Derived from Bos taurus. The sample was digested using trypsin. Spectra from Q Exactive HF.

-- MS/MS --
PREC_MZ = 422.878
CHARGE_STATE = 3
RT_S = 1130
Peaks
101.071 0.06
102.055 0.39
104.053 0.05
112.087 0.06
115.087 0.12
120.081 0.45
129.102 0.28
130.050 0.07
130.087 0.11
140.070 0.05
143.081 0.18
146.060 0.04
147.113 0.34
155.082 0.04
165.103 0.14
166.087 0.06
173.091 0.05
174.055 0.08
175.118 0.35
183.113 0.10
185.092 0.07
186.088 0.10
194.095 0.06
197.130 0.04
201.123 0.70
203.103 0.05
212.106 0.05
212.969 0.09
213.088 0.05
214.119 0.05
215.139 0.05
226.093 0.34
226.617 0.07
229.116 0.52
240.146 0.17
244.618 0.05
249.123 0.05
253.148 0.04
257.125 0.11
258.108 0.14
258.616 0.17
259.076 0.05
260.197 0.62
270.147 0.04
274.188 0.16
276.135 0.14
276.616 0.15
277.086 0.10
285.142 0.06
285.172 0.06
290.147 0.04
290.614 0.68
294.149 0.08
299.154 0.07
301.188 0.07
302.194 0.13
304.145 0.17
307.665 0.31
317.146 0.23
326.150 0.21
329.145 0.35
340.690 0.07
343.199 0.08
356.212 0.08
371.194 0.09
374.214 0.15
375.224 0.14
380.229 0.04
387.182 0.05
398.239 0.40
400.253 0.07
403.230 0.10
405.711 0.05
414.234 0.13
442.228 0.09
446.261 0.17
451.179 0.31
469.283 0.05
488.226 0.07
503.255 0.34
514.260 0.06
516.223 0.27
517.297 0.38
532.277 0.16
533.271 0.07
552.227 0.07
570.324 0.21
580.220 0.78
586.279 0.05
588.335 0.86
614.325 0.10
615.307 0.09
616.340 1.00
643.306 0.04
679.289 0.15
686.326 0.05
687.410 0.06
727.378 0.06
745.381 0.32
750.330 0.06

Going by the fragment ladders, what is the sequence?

Precursor m/z 422.878, charge 3+, neutral mass 1265.612 Da.

The y series is read from the C-terminus and starts from water plus a proton (19.018):
y1 147.113: +128.095 = K
y2 260.197: +113.084 = L/I
y3 375.224: +115.027 = D
y4 446.261: +71.037 = A
y5 517.297: +71.036 = A
y6 588.335: +71.038 = A
y7 687.410: +99.075 = V
What is left from the last y ion to MH+: 579.21 = a gap, left open

b-ion series, N-terminus onward, starting at 1.007 (a proton):
b2 304.145: +303.138 = a mass that would fit M(+15.99) + R
b3 451.179: +147.034 = M(+15.99)
b4 580.220: +129.041 = E
b5 679.289: +99.069 = V
b6 750.330: +71.041 = A

The steps fix [303.138]M(ox)EVAAADLK, where a mass stands for residues that they leave open. L is written for L/I.

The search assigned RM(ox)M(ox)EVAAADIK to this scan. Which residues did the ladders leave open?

Gap 303.138 -> RM(ox) (303.137)
The peptide's calculated mass is 1265.611 Da.

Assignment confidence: very strong
Fragment annotation: 102.055 [imm. E]; 104.053 [imm. M]; 112.087 [imm. R-NH3]; 129.102 [y1-H2O]; 130.087 [y1-NH3]; 147.113 [y1]; 214.119 [int AAA]; 226.093 [b3^2]; 240.146 [b2-CH4SO]; 258.108 [int AAD]; 260.197 [y2]; 290.614 [b4^2]; 304.145 [b2]; 329.145 [int AAAD]; 371.194 [int EVAA]; 375.224 [y3]; 387.182 [b3-CH4SO]; 446.261 [y4]; 451.179 [b3]; 516.223 [b4-CH4SO]; 517.297 [y5]; 552.227 [a4]; 570.324 [y6-H2O]; 580.220 [b4]; 588.335 [y6]; 679.289 [b5]; 686.326 [b6-CH4SO]; 687.410 [y7]; 750.330 [b6]